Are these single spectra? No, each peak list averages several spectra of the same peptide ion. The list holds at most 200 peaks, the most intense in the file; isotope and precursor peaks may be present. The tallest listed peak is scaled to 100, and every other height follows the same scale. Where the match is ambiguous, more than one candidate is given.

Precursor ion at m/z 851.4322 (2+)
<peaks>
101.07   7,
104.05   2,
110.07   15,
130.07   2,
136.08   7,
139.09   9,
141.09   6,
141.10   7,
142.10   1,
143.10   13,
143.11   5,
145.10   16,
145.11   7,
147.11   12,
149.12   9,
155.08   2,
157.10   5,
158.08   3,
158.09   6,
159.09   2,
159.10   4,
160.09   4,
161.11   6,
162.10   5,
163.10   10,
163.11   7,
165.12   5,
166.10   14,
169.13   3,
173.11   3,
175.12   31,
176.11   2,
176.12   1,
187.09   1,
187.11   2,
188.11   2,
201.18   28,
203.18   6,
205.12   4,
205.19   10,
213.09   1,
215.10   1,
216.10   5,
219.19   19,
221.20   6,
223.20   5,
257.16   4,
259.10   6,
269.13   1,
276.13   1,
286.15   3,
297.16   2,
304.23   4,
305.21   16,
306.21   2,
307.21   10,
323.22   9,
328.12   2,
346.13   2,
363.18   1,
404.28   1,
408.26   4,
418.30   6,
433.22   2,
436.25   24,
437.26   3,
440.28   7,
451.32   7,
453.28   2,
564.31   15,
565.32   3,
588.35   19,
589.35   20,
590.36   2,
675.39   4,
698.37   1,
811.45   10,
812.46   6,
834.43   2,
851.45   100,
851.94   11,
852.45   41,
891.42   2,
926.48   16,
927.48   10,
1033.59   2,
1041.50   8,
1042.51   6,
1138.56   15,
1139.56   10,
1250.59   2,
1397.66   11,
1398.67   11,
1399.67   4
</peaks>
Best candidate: [+304.2054]-MQPN[+0.9840]DITFFQR
ID confidence: near certain
Chemical formula: C69[13C]7H116N19[15N]O22S
Matched intensity: 41%
Bond coverage: 7 of 10
Species: Escherichia coli
Order not shown by the fragments: T7-Q10
Annotated peaks:
101.07  imm(Q)
104.05  imm(M)
158.09  y1-NH3
175.12  y1
176.12  y1 13C
286.15  y2-NH3
305.21  whole tag
328.12  internal-PN[+0.9840]D
408.26  a1
433.22  y3-NH3
436.25  b1
437.26  b1 13C
564.31  b2
565.32  b2 13C
698.37  y5
811.45  y6
812.46  y6 13C
851.45  precursor²⁺
851.94  precursor²⁺ 13C
891.42  b5
926.48  y7
927.48  y7 13C
1041.50  y8
1042.51  y8 13C
1138.56  y9
1139.56  y9 13C

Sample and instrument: Taxon: Escherichia coli. Fragmentation was done with HCD.